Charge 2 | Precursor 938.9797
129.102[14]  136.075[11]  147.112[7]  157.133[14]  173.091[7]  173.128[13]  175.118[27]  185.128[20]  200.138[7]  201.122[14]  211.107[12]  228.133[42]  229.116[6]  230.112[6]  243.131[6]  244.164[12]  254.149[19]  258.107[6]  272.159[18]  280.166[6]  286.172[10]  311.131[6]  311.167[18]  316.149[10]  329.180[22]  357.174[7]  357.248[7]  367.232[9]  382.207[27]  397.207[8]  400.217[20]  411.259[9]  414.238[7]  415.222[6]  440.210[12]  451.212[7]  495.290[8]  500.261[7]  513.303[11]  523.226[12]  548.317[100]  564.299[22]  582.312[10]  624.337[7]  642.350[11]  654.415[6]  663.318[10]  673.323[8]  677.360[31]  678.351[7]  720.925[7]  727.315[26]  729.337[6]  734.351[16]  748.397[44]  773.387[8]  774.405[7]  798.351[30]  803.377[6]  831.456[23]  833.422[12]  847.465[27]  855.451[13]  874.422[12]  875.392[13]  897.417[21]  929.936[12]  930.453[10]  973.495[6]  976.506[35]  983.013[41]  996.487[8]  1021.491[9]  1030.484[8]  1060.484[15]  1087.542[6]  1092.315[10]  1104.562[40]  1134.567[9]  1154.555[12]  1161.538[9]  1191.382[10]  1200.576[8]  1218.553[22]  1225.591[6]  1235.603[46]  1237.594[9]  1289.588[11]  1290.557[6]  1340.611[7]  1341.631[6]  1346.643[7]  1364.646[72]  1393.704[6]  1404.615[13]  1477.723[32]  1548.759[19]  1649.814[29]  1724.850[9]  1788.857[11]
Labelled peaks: y4 = 548.317; y11 = 1364.646; y10 = 1235.603; y6 = 748.397; b2 = 228.133; y9 = 1104.562; y8 = 976.506; y12 = 1477.723; y5 = 677.360; y14 = 1649.814; b4-H2O = 382.207; y7 = 847.465; y1 = 175.118; b3 = 329.180; b4 = 400.217; int AI = 185.128; y13 = 1548.759; b3-H2O = 311.167; int AI-CO = 157.133; int EV-CO = 201.122; b2-NH3 = 211.107; b5 = 513.303; immonium Y = 136.075; precursor-NH3++ = 930.453; b5-H2O = 495.290; b9 = 1030.484; int VAEP = 397.207; b7 = 773.387; int QEV = 357.174; b6-H2O = 624.337; y11-H2O = 1346.643; int TA = 173.091; a2 = 200.138; int QE = 258.107; y9-NH3 = 1087.542; int QT = 230.112; int EV = 229.116; int IE = 243.131
Proposed sequence: VQTAIEMQEVAEPYIR
Chance of being right: 99%
Modified residues: none
Elemental formula: C82H133N21O27S
Theoretical neutral mass: 1875.9400 Da
Mass error: +2.6 ppm
Matched intensity: 54%
Bond coverage: 12 of 15

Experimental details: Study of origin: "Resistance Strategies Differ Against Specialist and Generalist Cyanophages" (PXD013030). Sample conditions: organism: Synechococcus; treatment: cyanophage infection. The digesting enzyme was trypsin. Acquisition details: instrument Q Exactive, fragmentation HCD.